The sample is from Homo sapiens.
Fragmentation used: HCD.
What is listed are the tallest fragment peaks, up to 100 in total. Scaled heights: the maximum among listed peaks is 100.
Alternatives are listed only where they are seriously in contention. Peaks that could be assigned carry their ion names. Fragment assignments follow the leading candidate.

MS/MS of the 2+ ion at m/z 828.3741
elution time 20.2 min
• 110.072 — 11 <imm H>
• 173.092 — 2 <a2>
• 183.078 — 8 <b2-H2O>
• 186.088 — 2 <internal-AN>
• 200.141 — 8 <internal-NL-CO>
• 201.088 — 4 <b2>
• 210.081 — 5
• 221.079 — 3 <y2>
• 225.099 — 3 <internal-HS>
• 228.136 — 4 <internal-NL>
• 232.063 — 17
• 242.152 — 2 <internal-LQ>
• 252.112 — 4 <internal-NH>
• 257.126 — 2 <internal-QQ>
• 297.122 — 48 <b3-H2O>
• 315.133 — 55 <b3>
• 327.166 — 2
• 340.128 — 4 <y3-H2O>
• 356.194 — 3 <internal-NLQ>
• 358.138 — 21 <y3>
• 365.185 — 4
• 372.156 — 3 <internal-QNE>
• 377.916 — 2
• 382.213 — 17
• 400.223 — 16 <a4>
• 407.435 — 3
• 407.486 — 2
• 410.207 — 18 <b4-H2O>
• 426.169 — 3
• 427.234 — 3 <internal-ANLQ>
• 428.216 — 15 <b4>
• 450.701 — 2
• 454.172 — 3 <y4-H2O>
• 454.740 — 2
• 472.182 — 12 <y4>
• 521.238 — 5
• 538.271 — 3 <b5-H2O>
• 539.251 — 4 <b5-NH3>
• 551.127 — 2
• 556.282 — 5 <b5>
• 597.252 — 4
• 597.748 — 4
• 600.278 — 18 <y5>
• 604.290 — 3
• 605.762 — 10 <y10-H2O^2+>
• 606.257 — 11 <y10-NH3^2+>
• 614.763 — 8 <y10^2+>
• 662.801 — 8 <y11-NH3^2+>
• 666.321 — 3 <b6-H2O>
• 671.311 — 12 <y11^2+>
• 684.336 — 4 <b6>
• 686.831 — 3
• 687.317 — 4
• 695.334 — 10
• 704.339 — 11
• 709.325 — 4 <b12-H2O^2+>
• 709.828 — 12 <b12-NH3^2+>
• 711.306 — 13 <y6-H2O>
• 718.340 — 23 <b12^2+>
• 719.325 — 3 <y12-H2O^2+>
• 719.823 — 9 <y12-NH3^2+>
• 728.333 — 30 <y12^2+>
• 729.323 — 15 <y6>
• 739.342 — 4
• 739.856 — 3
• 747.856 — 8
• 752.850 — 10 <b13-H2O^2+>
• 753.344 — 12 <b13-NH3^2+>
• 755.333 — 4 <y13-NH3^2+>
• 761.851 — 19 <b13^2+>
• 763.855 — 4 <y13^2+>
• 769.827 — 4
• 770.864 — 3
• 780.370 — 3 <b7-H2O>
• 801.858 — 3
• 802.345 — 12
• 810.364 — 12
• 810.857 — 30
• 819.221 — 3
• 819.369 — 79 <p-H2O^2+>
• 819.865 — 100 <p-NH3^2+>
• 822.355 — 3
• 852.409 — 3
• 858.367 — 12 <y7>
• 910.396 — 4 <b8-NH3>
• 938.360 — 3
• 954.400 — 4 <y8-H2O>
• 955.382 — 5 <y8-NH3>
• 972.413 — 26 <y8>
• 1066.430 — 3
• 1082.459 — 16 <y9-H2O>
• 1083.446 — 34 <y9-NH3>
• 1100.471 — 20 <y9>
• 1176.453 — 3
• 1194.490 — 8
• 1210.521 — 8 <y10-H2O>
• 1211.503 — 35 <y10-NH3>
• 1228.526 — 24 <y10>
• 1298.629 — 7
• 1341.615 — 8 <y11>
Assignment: EANLQQNEEKNHSD
Match confidence: very high, 99%
Modified residues: none
Formula: C65H102N22O29
Theoretical neutral mass: 1654.7183 Da
From protein: Serine/threonine-protein phosphatase 4 regulatory subunit 2 (PPP4R2, Q9NY27)
Precursor neutral mass: 1654.734 Da